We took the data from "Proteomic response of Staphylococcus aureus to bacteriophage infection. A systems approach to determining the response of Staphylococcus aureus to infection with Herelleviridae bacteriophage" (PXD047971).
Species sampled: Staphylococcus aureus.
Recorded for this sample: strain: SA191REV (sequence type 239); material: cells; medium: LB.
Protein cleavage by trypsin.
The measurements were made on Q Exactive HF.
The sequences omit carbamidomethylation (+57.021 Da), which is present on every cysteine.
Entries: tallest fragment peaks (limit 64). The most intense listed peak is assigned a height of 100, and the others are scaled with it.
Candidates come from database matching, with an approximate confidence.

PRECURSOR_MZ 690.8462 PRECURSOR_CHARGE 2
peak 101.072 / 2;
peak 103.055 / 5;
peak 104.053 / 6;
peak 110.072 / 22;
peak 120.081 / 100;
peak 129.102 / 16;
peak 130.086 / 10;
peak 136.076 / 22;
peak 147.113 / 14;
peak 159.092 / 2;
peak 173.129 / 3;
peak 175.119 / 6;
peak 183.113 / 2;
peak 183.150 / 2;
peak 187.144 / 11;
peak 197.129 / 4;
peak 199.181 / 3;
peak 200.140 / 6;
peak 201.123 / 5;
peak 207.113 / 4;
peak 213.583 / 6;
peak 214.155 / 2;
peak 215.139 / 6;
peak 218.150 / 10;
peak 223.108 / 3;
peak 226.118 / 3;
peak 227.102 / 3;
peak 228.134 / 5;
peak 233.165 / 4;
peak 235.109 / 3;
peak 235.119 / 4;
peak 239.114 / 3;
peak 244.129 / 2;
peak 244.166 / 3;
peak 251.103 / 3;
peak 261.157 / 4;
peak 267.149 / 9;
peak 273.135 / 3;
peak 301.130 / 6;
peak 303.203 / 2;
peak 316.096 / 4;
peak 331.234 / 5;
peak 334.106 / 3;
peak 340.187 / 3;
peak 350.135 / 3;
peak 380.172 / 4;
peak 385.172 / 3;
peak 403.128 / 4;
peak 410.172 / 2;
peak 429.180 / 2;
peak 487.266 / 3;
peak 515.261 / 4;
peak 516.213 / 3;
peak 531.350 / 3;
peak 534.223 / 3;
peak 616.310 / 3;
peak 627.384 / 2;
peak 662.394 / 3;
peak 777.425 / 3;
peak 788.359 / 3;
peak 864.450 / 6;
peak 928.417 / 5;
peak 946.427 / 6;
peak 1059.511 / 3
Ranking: unassigned